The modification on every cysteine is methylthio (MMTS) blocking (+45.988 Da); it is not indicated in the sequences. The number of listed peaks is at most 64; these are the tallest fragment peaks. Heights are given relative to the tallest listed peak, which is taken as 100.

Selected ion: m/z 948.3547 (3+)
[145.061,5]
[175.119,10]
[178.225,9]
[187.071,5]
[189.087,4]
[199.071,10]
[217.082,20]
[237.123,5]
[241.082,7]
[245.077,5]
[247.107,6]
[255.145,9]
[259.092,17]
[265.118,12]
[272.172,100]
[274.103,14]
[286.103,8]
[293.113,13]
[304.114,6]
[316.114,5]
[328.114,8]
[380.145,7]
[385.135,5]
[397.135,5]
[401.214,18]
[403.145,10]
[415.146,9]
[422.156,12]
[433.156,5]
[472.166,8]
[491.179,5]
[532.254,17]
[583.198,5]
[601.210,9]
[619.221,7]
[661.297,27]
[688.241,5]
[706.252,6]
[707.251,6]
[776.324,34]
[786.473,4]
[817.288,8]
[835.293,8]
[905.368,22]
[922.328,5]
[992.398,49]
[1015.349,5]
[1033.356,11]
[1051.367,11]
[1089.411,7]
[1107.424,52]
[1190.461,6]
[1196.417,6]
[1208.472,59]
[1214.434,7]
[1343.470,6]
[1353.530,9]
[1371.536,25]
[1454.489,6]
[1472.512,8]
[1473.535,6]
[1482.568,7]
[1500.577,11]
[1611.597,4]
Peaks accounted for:
272.172: y2+
1208.472: y10+
1107.424: y9+
992.398: y8+
776.324: y6+
661.297: y5+
1371.536: y11+
905.368: y7+
217.082: internal-ES
401.214: y3+
532.254: y4+
259.092: internal-EE
274.103: b3+
293.113: internal-EY
265.118: internal-YT
422.156: internal-EYE
1051.367: b10+
1033.356: b10-H2O+
1500.577: y12+
403.145: b4+
175.119: y1+
199.071: internal-ES-H2O
601.210: b6-H2O+
1353.530: y11-H2O+
255.145: y2-NH3+
286.103: internal-SES-H2O
817.288: b8-H2O+
1472.512: b13+
472.166: b5-H2O+
835.293: b8+
619.221: b6+
1482.568: y12-H2O+
1214.434: b11+
1089.411: y9-H2O+
380.145: internal-SEY
241.082: internal-EE-H2O
1343.470: b12+
1190.461: y10-H2O+
247.107: internal-YT-H2O
1196.417: b11-H2O+
304.114: internal-SES
706.252: b7+
245.077: internal-ED
433.156: internal-ESES
688.241: b7-H2O+
187.071: internal-GE
922.328: b9+
145.061: b2+
316.114: internal-GEE
385.135: b4-H2O+
237.123: internal-YT-CO
189.087: internal-ES-CO
1611.597: y13-H2O+
Match: SGEESESESEYEEYTDSEDEMEPR [99%]
Formula: C113H163N27O57S
Error: +0.6 ppm
Share of listed intensity explained: 92%
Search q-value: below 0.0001
Protein match: Microfibrillar-associated protein 1A (Mfap1a, C0HKD8)
Position in protein: 175-198
Organism: Mus musculus
Stretches of unproven order: S1-G2, S5-E6

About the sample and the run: The biological source of the sample is Mus musculus. The sample: strain: TSGFP trophoblast stem cell line; material: trophoblast stem cells; genotype: Tbl1x-3xFlag overexpression; treatment: PD0325901; dose: 3 µM; extract: anti-FLAG co-immunoprecipitation of nuclear extract, on-bead digest; method: Orbitrap Fusion Lumos. The protease here was trypsin. Fragmentation was done with HCD.